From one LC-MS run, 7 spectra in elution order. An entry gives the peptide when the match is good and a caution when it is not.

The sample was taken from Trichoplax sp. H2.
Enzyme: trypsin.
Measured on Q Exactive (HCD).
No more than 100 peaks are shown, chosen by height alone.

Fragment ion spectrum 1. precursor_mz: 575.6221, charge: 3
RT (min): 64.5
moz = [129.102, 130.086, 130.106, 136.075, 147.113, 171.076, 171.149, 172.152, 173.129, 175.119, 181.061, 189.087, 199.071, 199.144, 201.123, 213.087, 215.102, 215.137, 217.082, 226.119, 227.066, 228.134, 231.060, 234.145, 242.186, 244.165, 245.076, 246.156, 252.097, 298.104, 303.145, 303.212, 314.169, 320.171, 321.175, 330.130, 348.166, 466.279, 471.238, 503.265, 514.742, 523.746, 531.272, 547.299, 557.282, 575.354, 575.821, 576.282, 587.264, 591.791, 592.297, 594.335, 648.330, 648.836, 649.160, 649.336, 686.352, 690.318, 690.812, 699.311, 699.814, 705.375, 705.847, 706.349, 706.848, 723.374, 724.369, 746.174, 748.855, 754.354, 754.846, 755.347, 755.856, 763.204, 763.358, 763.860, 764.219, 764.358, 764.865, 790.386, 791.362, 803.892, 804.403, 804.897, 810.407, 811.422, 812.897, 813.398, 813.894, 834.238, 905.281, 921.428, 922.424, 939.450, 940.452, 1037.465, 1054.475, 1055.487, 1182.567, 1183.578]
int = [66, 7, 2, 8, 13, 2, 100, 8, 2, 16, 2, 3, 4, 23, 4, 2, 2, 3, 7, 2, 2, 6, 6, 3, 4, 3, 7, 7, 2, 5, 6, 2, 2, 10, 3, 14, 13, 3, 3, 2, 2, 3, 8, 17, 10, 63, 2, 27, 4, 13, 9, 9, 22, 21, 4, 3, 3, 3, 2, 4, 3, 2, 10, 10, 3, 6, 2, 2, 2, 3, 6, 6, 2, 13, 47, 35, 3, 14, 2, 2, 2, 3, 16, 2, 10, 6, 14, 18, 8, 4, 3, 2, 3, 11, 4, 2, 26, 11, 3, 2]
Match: VVDDLKDESEQYRK at M+1, probability 99%
Mods: none | Bond coverage: 13 of 13
Annotated peaks: 129.102 (y1-18) | 130.086 (y1-17) | 130.106 (y1-18 iso1) | 136.075 (imm. Y) | 147.113 (y1) | 171.149 (a2) | 172.152 (a2 iso1) | 189.087 (int ES-28) | 199.071 (int ES-18) | 199.144 (b2) | 215.102 (int VD) | 217.082 (int ES) | 227.066 (int DE-18) | 231.060 (int DD) | 242.186 (int LK) | 245.076 (int DE) | 303.212 (y2) | 314.169 (b3) | 320.171 (int YR) | 321.175 (int YR iso1) | 330.130 (int VDD) | 466.279 (y3) | 591.791 (y9(2+)) | 592.297 (y9(2+) iso1) | 594.335 (y4) | 648.330 (y10(2+)) | 648.836 (y10(2+) iso1) | 649.336 (y10(2+) iso2) | 705.375 (y5-18) | 705.847 (y11(2+)) | 706.349 (y5-17) | 723.374 (y5) | 754.354 (y12-18(2+)) | 754.846 (y12-17(2+)) | 755.347 (y12-17(2+) iso1) | 763.358 (y12(2+)) | 763.860 (y12(2+) iso1) | 764.358 (y12(2+) iso2) | 764.865 (y12(2+) iso3) | 803.892 (y13-18(2+)) | 810.407 (y6) | 812.897 (y13(2+)) | 813.398 (y13(2+) iso1) | 813.894 (y13(2+) iso2) | 921.428 (y7-18) | 922.424 (y7-17) | 939.450 (y7) | 940.452 (y7 iso1) | 1037.465 (y8-17) | 1054.475 (y8) | 1055.487 (y8 iso1) | 1182.567 (y9) | 1183.578 (y9 iso1)

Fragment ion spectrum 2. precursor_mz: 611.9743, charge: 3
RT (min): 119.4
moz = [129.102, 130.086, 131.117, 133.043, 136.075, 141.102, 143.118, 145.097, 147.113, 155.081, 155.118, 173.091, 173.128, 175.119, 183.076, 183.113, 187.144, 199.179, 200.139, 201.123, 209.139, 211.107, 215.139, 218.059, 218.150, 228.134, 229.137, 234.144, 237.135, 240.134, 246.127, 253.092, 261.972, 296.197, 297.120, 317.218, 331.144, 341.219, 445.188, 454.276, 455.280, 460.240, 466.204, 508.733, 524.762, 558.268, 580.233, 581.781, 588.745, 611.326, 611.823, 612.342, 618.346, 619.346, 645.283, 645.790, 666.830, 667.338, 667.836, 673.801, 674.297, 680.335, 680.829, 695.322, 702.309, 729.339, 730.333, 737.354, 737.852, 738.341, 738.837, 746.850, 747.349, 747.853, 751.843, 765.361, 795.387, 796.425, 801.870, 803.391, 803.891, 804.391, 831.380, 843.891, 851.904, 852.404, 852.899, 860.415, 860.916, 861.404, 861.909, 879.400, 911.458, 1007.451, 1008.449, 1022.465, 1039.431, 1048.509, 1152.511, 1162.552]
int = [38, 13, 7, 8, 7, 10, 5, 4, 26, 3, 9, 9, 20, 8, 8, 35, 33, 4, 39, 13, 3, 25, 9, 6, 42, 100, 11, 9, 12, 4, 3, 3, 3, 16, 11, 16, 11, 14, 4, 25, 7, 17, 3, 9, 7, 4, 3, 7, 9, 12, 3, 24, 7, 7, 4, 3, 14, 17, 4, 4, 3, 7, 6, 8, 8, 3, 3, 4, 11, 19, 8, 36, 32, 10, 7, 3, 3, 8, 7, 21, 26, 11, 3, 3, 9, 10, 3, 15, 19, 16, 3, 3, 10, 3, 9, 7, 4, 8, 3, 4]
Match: INIC[Carbamidomethyl]GLNHDNIDHVAK at M+1, probability 99%
Mods: carbamidomethylation on C4 | Bond coverage: 13 of 15
Annotated peaks: 129.102 (y1-18) | 130.086 (y1-17) | 133.043 (imm. C(cam)) | 147.113 (y1) | 200.139 (a2) | 201.123 (y2-17) | 209.139 (int HV-28) | 211.107 (b2-17) | 218.059 (int C[Carbamidomethyl]G) | 218.150 (y2) | 228.134 (b2) | 229.137 (b2 iso1) | 237.135 (int HV) | 253.092 (int HD) | 317.218 (y3) | 331.144 (int IC[Carbamidomethyl]G) | 341.219 (b3) | 445.188 (int NIC[Carbamidomethyl]G) | 454.276 (y4) | 455.280 (y4 iso1) | 524.762 (y9(2+)) | 558.268 (b5) | 581.781 (y10(2+)) | 666.830 (y12(2+)) | 737.852 (y13-18(2+)) | 738.341 (y13-17(2+)) | 738.837 (y13-17(2+) iso1) | 746.850 (y13(2+)) | 747.349 (y13(2+) iso1) | 747.853 (y13(2+) iso2) | 796.425 (y7) | 803.391 (y14(2+)) | 803.891 (y14(2+) iso1) | 804.391 (y14(2+) iso2) | 851.904 (y15-17(2+)) | 852.404 (y15-17(2+) iso1) | 852.899 (y15-17(2+) iso2) | 860.415 (y15(2+)) | 860.916 (y15(2+) iso1) | 911.458 (y8) | 1048.509 (y9) | 1162.552 (y10)

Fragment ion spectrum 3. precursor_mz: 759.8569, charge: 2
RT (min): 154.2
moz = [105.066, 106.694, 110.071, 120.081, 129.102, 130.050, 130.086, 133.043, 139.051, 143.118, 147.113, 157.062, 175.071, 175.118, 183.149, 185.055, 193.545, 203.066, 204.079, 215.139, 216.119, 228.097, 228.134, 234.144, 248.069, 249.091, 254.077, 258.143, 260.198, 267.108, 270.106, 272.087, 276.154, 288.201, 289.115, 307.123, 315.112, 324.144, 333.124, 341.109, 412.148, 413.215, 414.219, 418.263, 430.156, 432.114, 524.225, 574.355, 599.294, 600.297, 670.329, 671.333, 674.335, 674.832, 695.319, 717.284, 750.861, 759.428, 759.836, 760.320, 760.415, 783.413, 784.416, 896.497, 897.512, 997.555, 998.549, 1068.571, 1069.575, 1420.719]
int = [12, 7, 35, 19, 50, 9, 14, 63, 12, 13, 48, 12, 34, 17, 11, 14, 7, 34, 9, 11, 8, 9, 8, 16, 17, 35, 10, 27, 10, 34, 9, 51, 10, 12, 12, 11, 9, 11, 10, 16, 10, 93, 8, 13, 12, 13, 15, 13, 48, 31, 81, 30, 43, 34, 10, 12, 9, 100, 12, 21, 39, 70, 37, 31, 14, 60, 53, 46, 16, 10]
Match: DSSC[Carbamidomethyl]ATLLAWHEK at M+1, probability 99%
Mods: carbamidomethylation on C4 | Bond coverage: 8 of 12
Annotated peaks: 110.071 (imm. H) | 129.102 (y1-18) | 130.086 (y1-17) | 133.043 (imm. C(cam)) | 147.113 (y1) | 175.071 (a2) | 185.055 (b2-18) | 203.066 (b2) | 215.139 (int TL) | 248.069 (int SC[Carbamidomethyl]) | 258.143 (y2-18) | 267.108 (int HE) | 272.087 (b3-18) | 276.154 (y2) | 315.112 (int C[Carbamidomethyl]AT-18) | 324.144 (int WH) | 333.124 (int C[Carbamidomethyl]AT) | 413.215 (y3) | 414.219 (y3 iso1) | 432.114 (b4-18) | 524.225 (int AWHE) | 599.294 (y4) | 600.297 (y4 iso1) | 670.329 (y5) | 671.333 (y5 iso1) | 717.284 (b7-18) | 783.413 (y6) | 784.416 (y6 iso1) | 896.497 (y7)

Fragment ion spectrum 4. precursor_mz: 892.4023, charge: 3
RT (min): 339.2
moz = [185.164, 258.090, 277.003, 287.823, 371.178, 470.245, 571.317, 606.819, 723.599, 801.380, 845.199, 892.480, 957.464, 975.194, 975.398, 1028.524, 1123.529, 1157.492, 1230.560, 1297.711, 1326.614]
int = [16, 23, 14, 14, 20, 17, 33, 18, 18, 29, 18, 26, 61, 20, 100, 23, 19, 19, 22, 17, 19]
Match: GGESHC[Carbamidomethyl]IYAPC[Carbamidomethyl]IVSDAGVYNTFEK at M+1, probability 60%; or none of these, probability 40%
Annotated peaks: 258.090 (int PC[Carbamidomethyl]) | 470.245 (int PC[Carbamidomethyl]IV) | 801.380 (y6) | 957.464 (y8) | 975.398 (b9) | 1230.560 (y11)

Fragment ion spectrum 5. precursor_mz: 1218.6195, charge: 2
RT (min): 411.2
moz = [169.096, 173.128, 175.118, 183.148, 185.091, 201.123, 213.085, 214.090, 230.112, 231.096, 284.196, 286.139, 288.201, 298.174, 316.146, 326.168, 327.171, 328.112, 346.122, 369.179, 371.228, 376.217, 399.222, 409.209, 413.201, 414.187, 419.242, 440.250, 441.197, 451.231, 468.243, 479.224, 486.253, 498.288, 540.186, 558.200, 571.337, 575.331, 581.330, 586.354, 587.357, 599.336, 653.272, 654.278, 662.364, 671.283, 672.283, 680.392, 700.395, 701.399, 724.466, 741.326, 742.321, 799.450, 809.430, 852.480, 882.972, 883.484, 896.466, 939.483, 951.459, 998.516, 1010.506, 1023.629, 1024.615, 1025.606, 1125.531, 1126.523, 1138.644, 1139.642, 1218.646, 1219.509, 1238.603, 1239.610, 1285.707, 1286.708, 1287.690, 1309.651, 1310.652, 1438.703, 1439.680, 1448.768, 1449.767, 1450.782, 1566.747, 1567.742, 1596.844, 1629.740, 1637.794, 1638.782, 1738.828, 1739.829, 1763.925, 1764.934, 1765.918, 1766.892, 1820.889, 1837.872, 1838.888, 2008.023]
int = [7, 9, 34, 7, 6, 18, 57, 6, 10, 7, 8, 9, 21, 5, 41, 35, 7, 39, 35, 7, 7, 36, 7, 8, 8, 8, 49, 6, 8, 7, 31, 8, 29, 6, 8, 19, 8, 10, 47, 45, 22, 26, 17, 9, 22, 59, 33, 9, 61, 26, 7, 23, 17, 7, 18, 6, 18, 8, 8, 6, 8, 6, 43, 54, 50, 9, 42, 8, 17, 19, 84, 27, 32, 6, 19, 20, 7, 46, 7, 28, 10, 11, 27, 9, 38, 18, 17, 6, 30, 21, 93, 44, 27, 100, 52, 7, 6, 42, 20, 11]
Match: TEDPDLPAFYFDPLINPITQK at M+2, probability 99%
Mods: none | Bond coverage: 10 of 20
Annotated peaks: 213.085 (b2-18) | 214.090 (b2-18 iso1) | 231.096 (b2) | 326.168 (int PDL) | 327.171 (int PDL iso1) | 328.112 (b3-18) | 346.122 (b3) | 376.217 (y3) | 440.250 (int PITQ) | 441.197 (int DPDL) | 479.224 (int PAFY) | 540.186 (b5-18) | 558.200 (b5) | 586.354 (y5) | 587.357 (y5 iso1) | 653.272 (b6-18) | 654.278 (b6-18 iso1) | 671.283 (b6) | 672.283 (b6 iso1) | 700.395 (y6) | 701.399 (y6 iso1) | 1138.644 (y10) | 1139.642 (y10 iso1) | 1285.707 (y11) | 1286.708 (y11 iso1) | 1448.768 (y12) | 1449.767 (y12 iso1) | 1450.782 (y12 iso2) | 1763.925 (y15) | 1764.934 (y15 iso1)

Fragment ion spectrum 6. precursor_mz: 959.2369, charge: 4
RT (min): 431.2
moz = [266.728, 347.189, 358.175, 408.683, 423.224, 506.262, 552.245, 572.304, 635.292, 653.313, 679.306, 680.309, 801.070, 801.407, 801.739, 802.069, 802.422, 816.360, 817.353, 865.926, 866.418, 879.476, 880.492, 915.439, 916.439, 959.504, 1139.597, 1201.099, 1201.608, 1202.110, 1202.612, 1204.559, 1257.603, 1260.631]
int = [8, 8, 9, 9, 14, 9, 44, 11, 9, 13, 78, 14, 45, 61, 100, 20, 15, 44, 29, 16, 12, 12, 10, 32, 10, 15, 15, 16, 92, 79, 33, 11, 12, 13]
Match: LLPDPLTEPYYQPPYTLVLEMTDILVHPEYDR at M+3, probability 55%; or none of these, probability 45%
Annotated peaks: 358.175 (int PPY) | 408.683 (y6(2+)) | 423.224 (int LPDP) | 552.245 (int PYYQ) | 572.304 (int PPYTL) | 653.313 (int PDPLTE) | 679.306 (y5) | 680.309 (y5 iso1) | 801.070 (y20(3+)) | 801.407 (y20(3+) iso1) | 801.739 (y20(3+) iso2) | 802.069 (y20(3+) iso3) | 816.360 (y6) | 865.926 (y14(2+)) | 879.476 (b8) | 915.439 (y7) | 916.439 (y7 iso1) | 1139.597 (b10) | 1201.099 (y20(2+)) | 1201.608 (y20(2+) iso1) | 1202.110 (y20(2+) iso2) | 1202.612 (y20(2+) iso3)

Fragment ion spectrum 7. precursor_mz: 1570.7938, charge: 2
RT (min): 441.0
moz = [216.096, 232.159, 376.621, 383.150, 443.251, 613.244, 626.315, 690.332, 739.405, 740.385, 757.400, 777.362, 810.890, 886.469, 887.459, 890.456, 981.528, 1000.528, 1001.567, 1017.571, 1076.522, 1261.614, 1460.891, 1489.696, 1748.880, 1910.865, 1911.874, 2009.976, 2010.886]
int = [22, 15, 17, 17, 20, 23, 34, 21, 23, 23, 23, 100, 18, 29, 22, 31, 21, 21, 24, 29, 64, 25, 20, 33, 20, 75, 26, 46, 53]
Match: SLNTLDIFLIVYEEDLNAWLSEEDGLK at M+1, probability 90%
Mods: none | Bond coverage: 9 of 26
Annotated peaks: 216.096 (int NT) | 443.251 (int TLDI) | 626.315 (b6-18) | 690.332 (y6) | 739.405 (b7-18) | 740.385 (b7-17) | 757.400 (b7) | 777.362 (y7) | 886.469 (b8-18) | 887.459 (b8-17) | 890.456 (y8) | 1000.528 (b9-17) | 1017.571 (b9) | 1076.522 (y9) | 1261.614 (y11) | 1489.696 (y13) | 1748.880 (b15-17) | 1910.865 (y16) | 1911.874 (y16 iso1)